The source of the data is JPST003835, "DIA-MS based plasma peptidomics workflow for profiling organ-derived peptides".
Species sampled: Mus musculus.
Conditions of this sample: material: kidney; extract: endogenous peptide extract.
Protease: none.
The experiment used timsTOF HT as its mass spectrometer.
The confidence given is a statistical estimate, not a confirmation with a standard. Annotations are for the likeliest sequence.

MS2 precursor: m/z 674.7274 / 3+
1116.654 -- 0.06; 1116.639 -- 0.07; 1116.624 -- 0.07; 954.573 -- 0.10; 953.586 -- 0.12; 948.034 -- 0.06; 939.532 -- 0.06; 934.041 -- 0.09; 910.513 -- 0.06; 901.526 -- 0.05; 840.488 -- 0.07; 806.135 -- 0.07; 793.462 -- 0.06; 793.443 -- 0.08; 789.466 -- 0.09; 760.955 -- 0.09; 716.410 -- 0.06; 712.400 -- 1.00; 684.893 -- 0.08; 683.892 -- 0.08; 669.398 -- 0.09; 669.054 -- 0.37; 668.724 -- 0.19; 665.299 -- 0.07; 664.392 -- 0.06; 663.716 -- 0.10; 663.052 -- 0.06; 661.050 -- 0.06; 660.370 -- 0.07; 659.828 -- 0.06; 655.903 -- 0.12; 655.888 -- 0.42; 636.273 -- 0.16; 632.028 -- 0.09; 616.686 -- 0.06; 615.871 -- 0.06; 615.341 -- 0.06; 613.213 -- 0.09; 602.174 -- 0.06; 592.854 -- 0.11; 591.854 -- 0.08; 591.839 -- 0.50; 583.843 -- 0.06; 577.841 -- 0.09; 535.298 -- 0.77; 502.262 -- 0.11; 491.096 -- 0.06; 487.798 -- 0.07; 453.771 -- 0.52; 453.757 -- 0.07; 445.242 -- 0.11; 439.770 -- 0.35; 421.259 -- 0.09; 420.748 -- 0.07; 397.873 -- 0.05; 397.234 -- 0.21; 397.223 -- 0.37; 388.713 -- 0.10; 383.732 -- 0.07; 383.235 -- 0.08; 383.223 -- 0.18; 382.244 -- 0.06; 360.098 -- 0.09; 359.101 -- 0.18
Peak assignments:
- y5+, 445.242
- y6+ +G, 502.262
- y7+ +L, 615.341
- y8+ +P, 712.400
- y9+ +K, 840.488
- y9++, 420.748
- y10+ +L, 953.586
- y11+ +Y, 1116.639
- y13++ +HL, 683.892
- b7+, 793.443
- b7++, 397.223
- b8++ +L, 453.771
- b9++ +Y, 535.298
- b10++ +L, 591.839
- b11++ +K, 655.888
- b13++ +PL, 760.955
- b14++ +G, 789.466
- b7-NH3++, 388.713
- precursor-H2O+++, 668.724
- precursor-NH3+++, 669.054
Putative IDs:
1. RSKNGIHLYLKPLGPGSGK (0.99)
Modifications: none | Elemental formula: C91H152N28O24 | Error: +3.4 ppm | Intensity explained: 57% | Bonds covered: 9 of 18 | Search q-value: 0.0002 | Protein: Cytochrome P450 4B1 (Cyp4b1, Q64462) | Stretches of unproven order: R1-I6, P15-K19